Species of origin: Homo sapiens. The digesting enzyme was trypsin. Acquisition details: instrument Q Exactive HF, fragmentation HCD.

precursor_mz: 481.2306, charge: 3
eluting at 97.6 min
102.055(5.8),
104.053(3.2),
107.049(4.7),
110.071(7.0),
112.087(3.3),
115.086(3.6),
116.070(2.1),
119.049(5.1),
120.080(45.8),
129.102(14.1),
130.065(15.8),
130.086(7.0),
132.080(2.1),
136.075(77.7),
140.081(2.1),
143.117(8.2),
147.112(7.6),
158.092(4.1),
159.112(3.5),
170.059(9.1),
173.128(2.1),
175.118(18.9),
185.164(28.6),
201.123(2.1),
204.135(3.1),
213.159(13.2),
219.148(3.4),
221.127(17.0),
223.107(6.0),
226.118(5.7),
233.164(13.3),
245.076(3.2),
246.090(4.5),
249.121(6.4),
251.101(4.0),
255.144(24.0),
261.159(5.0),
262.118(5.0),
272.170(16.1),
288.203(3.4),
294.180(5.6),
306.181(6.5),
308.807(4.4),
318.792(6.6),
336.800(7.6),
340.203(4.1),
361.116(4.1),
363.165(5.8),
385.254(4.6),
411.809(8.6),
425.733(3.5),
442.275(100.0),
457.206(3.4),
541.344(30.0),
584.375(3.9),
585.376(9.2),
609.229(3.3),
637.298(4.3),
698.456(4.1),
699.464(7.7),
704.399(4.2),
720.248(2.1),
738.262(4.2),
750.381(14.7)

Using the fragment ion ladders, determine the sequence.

The precursor appears at m/z 481.2306 with charge 3+; its neutral mass is 1440.670 Da.

We read the y series from the C-terminus, starting from water plus a proton (19.018):
y1 175.118: +156.100 = R
y2 272.170: +97.052 = P
y3 385.254: +113.084 = L/I
y4 442.275: +57.021 = G
y5 541.344: +99.069 = V
y6 704.399: +163.055 = Y
Last y ion to MH+: 737.28 = a stretch of undetermined residues

b series, reading in from the N-terminus, initial value a proton (1.007):
b2 249.121: +248.114 = maybe F + T; order not shown
b3 363.165: +114.044 = N
b5 609.229: +246.064 = maybe D + M; order not shown
b6 738.262: +129.033 = E

Result: <gap 248.114>N<gap 246.064>EYVGLPR, incomplete where a mass is shown. L stands for leucine or isoleucine, which have the same mass.

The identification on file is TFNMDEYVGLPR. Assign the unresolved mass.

The gap of 248.114 is TF, calculated 248.116.
The gap of 246.064 is MD, calculated 246.067.
Peptide mass: 1440.671 Da (calculated).

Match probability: 0.99
Fragment assignments: y4 = 442.28 | Y immonium = 136.08 | F immonium = 120.08 | y5 = 541.34 | y2-NH3 = 255.14 | y1 = 175.12 | a2 = 221.13 | y2 = 272.17 | b2 = 249.12 | b3 = 363.17 | E immonium = 102.06 | internal-FN = 262.12 | y3 = 385.25 | internal-NM = 246.09 | y6 = 704.40 | b6 = 738.26 | y1-NH3 = 158.09 | internal-NMD = 361.12 | b5 = 609.23 | R-NH3 immonium = 112.09 | M immonium = 104.05 | internal-DE = 245.08